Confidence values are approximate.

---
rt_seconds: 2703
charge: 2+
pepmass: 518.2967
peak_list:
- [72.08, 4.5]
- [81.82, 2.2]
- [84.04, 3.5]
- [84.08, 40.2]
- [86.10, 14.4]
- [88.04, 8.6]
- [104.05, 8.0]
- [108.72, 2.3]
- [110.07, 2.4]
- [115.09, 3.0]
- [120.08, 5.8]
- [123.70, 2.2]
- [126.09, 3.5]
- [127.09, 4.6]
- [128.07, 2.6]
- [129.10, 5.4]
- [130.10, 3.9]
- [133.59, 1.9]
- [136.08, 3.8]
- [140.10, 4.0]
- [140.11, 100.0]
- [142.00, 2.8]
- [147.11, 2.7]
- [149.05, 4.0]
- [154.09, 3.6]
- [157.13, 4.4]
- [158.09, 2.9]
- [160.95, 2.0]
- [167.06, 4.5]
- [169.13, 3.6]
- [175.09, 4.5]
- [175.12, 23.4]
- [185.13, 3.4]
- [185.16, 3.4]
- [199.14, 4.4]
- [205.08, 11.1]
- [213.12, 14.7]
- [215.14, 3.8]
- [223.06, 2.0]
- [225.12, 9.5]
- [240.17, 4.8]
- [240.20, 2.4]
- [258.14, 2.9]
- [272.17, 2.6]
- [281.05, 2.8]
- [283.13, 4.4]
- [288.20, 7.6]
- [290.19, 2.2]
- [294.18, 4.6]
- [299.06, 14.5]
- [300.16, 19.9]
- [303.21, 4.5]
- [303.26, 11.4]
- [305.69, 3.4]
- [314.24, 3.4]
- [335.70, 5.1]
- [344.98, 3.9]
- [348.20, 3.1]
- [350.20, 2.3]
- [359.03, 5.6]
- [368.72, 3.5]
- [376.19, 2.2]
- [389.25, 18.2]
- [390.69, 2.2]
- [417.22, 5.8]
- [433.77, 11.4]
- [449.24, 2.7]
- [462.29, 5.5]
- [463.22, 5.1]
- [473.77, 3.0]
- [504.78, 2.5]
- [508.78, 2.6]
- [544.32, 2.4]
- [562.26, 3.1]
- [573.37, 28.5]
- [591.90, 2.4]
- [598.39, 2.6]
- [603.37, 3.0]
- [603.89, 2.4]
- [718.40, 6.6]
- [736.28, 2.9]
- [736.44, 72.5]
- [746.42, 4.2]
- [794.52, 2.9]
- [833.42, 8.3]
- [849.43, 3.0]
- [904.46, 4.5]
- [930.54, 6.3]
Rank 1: DK[Propionyl]YK[Propionyl]TLR, 90%
Modifications: propionylation on K2 and propionylation on K4 | Calculated monoisotopic mass: 1034.5760 Da | Error: +2.7 ppm | Bonds covered: 5 of 6 | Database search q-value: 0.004
Annotated peaks: 86.10 immonium L/I; 88.04 a1; 136.08 immonium Y; 158.09 y1-NH3; 175.12 y1; 283.13 b2-NH3; 288.20 y2; 300.16 b2; 368.72 y5++; 389.25 y3; 449.24 int(YK[Propionyl]T); 463.22 b3; 573.37 y4; 736.44 y5

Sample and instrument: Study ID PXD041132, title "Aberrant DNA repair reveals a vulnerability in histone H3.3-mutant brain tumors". Sample origin: Homo sapiens. Sample conditions: strain: U2OS; material: cells (histone gel bands from total extract). Cleaved with trypsin. Spectra from Q Exactive HF, fragmentation method HCD.